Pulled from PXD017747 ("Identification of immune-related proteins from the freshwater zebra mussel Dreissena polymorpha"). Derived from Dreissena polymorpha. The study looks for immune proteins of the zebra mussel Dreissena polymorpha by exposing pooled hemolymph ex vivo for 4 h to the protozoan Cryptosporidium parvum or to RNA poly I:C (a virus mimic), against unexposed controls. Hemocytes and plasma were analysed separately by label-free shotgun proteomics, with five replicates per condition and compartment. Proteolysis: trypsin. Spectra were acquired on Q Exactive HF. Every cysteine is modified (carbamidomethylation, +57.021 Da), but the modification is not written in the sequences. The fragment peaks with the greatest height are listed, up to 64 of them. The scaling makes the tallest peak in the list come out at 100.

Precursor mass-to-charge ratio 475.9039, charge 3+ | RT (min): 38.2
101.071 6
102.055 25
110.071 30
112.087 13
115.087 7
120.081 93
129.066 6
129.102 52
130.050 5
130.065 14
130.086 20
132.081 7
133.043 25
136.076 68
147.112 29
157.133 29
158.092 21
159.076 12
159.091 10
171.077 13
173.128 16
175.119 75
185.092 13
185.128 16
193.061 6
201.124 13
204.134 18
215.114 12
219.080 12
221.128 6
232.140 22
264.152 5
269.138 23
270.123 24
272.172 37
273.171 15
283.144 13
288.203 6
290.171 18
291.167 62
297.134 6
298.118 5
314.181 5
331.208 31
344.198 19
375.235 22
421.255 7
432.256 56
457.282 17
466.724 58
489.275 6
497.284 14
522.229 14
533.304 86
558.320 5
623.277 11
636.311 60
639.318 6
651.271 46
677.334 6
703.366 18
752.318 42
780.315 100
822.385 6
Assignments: 175.12 is y1 +R, 232.14 is y2 +G, 331.21 is y3 +V, 432.26 is y4 +T, 533.30 is y5 +T, 522.23 is b4, 651.27 is b5 +E, 780.32 is b6 +E, 158.09 is y1-17, 215.11 is y2-17, 314.18 is y3-17, 623.28 is a5, 752.32 is a6, 102.06 is Imm-E, 112.09 is Imm-R-17, 136.08 is Imm-Y
Possible identities:
  DRYSEEITTVGR (0.99)
Modified residues: none | Explained intensity: 41% | Bond coverage: 8 of 11 | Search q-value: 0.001 | From protein: Aspartate--tRNA ligase, cytoplasmic (DPMN_074193, A0A9D3YEV3) | Protein's organism: Dreissena polymorpha | Precursor neutral mass: 1424.690 Da